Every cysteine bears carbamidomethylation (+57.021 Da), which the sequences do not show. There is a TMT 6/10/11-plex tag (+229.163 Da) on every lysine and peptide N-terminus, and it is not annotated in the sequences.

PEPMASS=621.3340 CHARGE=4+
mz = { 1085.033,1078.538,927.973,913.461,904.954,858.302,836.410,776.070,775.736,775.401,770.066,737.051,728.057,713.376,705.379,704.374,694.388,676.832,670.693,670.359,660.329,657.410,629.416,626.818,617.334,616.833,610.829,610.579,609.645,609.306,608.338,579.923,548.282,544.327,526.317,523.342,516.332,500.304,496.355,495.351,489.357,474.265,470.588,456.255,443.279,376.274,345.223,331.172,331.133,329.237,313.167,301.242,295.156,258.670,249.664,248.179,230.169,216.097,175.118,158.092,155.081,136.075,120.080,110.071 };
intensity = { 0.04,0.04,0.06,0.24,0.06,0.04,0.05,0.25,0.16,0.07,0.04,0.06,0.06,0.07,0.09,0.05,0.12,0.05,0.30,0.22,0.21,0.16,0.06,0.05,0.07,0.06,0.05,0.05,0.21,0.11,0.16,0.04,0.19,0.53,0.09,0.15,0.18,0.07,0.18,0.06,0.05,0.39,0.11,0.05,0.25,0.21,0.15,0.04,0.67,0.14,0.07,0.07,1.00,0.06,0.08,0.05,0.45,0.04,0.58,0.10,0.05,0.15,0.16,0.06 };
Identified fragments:
175.118 y1 +R
345.223 y3 +AV
474.265 y4 +E
660.329 y6 +AD
694.388 y11++
913.461 y15++
609.306 y15+++
329.237 b1 +V
443.279 b2 +N
544.327 b3 +T
657.410 b4 +I
158.092 y1-NH3
456.255 y4-H2O
904.954 y15-NH3++
526.317 b3-H2O
1078.538 b8-NH3
301.242 a1
516.332 a3
629.416 a4
616.833 parent-H2O++++
155.081 internal-PG
216.097 internal-NT
120.080 imm(F)
230.169 cleaved tag
609.645 y15+++ iso1
Suggested sequence: VNTIPGFDGVVKDADEAVR + a sodium ion in place of a proton (+21.982 Da) (site open)
Confidence: 0.90
Alternatives: nothing close
Protein: Propionyl-CoA carboxylase alpha chain, mitochondrial (Pcca, Q91ZA3)

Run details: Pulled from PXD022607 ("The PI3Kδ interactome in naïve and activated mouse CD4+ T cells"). The biological source of the sample is Mus musculus. The sample: material: CD4+ T cell blasts; extract: streptavidin affinity purification; mixed: p110δ-AviTag vs control pull-down, unstimulated vs TCR-stimulated. Proteolysis was carried out with trypsin. The measurements used Q Exactive Plus as the mass spectrometer and HCD for fragmentation.